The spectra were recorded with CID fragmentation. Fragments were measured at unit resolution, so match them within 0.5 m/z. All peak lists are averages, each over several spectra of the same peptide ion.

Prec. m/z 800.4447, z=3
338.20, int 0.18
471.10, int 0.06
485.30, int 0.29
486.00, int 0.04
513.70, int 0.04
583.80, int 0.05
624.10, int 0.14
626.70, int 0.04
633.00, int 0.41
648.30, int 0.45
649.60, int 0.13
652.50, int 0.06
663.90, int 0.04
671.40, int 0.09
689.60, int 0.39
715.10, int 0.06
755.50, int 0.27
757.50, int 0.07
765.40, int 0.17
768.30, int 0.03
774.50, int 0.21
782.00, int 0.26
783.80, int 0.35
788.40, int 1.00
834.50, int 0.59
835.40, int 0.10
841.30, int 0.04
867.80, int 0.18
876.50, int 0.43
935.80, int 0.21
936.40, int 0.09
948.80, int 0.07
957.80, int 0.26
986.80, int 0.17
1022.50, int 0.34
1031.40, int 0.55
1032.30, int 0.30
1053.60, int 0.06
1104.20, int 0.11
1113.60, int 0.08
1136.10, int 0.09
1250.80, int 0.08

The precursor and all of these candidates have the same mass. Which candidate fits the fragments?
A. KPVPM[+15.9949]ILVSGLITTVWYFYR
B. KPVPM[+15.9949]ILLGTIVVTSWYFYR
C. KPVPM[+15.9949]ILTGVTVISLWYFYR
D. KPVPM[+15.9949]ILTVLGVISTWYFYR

KPVPM[+15.9949]ILTVLGVISTWYFYR, candidate D. In terms of matched b and y ions, the counts are 11 for A, 12 for B, 12 for C and 15 for D.

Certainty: secure, 99%
Peak annotations: 338.20 = y2; 485.30 = y3; 624.10 = b12-18^2; 633.00 = b12^2; 648.30 = y4; 689.60 = b13^2; 774.50 = b15-18^2; 783.80 = b15^2; 834.50 = y5; 835.40 = y5+i; 867.80 = b16-18^2; 876.50 = b16^2; 1022.50 = y7; 1031.40 = b18^2; 1104.20 = b19-18^2; 1113.60 = b19^2; 1136.10 = y19^2